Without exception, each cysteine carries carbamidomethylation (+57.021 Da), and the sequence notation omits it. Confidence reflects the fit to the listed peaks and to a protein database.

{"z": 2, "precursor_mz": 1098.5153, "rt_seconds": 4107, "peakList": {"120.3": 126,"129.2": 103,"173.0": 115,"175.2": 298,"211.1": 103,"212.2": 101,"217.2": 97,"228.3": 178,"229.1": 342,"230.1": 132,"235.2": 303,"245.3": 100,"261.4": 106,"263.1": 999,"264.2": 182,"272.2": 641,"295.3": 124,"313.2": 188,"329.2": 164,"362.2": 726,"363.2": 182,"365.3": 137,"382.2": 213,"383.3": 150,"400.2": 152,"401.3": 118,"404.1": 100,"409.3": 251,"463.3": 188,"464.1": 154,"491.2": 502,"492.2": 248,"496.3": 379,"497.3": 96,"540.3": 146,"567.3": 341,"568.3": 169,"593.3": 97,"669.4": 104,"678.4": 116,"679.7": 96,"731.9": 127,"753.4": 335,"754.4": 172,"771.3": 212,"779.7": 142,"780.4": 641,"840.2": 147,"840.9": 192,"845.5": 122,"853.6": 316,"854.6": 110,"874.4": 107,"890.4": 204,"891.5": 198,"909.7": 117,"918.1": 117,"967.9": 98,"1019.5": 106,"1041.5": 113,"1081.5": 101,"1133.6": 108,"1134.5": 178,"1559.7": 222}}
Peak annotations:
ion	m/z
y(1) +R	175.2
y(2) +P	272.2
y(3) +H	409.3
y(4) +S	496.3
y(5) +A	567.3
y(6) +W	753.4
y(7) +H	890.4
y(8) +E	1019.5
y(9) +N	1133.6
y(14)++	853.6
y(15)++ +E	918.1
b(2) +DF	263.1
b(3) +V	362.2
b(4) +E	491.2
a(2)	235.2
a(4)	463.3
b(3) isotope	363.2
y(4) isotope	497.3
y(5) isotope	568.3
y(6) isotope	754.4
Candidates, best first:
* DFVEFPSQINEHWASHPR (99%)
Mods: none | Molecular formula: C100H138N28O29 | Theoretical neutral mass: 2195.0185 Da | Error: -1.1 ppm | Backbone bonds with an ion: 12 of 17 | Residues whose order the peaks leave open: D1-F2, F5-I9

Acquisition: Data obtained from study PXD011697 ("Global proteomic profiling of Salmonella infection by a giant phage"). Origin (species): Salmonella phage SPN3US. Sample details: material: cells; medium: M9CA medium with glucose. The protein sample was treated with trypsin for digestion. The data come from Orbitrap Fusion Lumos. Fragment tolerance: 0.5 m/z.